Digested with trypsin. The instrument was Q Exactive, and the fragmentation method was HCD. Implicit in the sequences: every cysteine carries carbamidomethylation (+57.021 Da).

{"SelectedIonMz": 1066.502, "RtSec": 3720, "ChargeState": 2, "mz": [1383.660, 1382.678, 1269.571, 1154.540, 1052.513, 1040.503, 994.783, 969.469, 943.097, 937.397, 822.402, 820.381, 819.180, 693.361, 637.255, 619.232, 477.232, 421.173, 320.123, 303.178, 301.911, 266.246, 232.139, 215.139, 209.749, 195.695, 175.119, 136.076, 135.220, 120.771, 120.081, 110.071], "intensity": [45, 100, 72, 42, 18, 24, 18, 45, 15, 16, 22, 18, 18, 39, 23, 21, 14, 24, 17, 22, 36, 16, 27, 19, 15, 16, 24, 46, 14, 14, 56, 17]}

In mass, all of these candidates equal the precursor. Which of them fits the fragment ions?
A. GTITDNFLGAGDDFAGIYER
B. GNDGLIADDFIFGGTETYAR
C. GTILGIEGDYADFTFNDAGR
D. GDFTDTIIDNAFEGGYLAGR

GDFTDTIIDNAFEGGYLAGR, listed as D. Count of matched b and y ions: 2 for A, 1 for B, 3 for C and 13 for D.

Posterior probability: 99%
Peaks accounted for: {"120.081": "Imm-F", "136.076": "Imm-Y", "175.119": "y1", "215.139": "int(TI)", "232.139": "y2", "303.178": "y3", "320.123": "b3", "421.173": "b4", "619.232": "b6-H2O", "637.255": "b6", "693.361": "y7", "822.402": "y8", "969.469": "y9", "1040.503": "y10", "1154.540": "y11", "1269.571": "y12", "1382.678": "y13"}